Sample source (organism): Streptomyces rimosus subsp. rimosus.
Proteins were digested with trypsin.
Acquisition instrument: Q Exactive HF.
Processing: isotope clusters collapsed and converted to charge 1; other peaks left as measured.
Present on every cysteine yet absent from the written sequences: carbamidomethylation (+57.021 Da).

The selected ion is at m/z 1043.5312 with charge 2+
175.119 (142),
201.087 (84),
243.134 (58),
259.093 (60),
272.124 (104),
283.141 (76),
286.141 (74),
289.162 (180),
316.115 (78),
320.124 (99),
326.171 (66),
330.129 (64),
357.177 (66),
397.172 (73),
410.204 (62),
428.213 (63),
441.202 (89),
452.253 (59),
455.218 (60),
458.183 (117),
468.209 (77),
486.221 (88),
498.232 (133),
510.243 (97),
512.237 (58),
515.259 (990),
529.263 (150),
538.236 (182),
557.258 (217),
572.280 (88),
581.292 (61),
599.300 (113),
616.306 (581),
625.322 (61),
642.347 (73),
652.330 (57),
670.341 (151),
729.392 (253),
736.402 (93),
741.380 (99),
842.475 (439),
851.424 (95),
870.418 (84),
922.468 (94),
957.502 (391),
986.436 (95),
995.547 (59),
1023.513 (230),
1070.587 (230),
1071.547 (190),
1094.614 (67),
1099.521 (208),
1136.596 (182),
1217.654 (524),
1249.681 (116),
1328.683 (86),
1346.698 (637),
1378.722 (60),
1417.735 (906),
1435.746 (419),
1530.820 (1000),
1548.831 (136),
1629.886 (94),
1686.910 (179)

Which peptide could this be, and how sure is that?
DGFFAIGELLTADEVAVYR
Posterior probability: 0.99

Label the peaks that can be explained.
175.119 -> y1 | 736.402 -> y6 | 851.424 -> y7 | 922.468 -> y8 | 1023.513 -> y9 | 1136.596 -> y10 | 1249.681 -> y11 | 1378.722 -> y12 | 1435.746 -> y13 | 1548.831 -> y14 | 957.502 -> y17(2+) | 320.124 -> b3 | 538.236 -> b5 | 1417.735 -> y13-H2O | 1530.820 -> y14-H2O | 316.115 -> internal ADE